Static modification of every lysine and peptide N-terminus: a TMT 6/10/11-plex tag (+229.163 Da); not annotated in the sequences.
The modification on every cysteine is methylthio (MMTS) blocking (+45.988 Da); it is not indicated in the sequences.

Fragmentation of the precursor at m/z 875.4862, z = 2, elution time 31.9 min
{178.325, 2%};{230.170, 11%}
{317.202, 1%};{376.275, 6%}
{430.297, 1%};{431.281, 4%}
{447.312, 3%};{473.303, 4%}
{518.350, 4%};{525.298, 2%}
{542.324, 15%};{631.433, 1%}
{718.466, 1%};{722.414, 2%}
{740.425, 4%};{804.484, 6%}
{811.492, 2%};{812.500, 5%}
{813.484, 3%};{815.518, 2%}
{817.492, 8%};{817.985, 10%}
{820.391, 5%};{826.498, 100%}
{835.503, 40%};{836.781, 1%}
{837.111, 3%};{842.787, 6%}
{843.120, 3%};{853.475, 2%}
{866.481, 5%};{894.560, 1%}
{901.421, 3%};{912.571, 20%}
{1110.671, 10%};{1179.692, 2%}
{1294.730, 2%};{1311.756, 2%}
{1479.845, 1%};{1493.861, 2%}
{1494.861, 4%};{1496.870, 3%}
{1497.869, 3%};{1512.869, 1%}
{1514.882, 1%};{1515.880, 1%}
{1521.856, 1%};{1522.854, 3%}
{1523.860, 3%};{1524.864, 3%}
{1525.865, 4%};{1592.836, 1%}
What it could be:
1. SRS(+79.97)PTPPSIAAK (confident)
Mods: phosphorylation on S3
Molecular formula: C68[13C]8H131N18[15N]2O24P
Calculated mass: 1748.9592 Da
Precursor error: -0.8 ppm
Share of listed intensity explained: 58%
Source protein: Titin (Ttn, A2ASS6)
Taxon: Mus musculus
Observed mass: 1748.958 Da
Residues whose order the peaks leave open: P4-T5
Ion assignments: 376.28 -> y1+, 447.31 -> y2+, 518.35 -> y3+, 631.43 -> y4+, 718.47 -> y5+, 815.52 -> y6+, 912.57 -> y7+, 1110.67 -> y9+, 317.20 -> b1+, 473.30 -> b2+, 894.56 -> y7-H2O+, 1179.69 -> y10-H3PO4+, 542.32 -> b3-H3PO4+, 740.43 -> b5-H3PO4+, 820.39 -> b5-H2O+, 826.50 -> precursor-H3PO4++, 866.48 -> precursor-H2O++, 230.17 -> intact tag

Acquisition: Taxon: Mus musculus. Recorded for this sample: strain: C57BL/6J; material: quadriceps muscle; extract: TiO2 phosphopeptide enrichment (acetyl-lysine flow-through); sex: female; mixed groups: young, aged, aged + Corylin, pooled reference. The proteins underwent trypsin digestion. MS used: Orbitrap Fusion Lumos.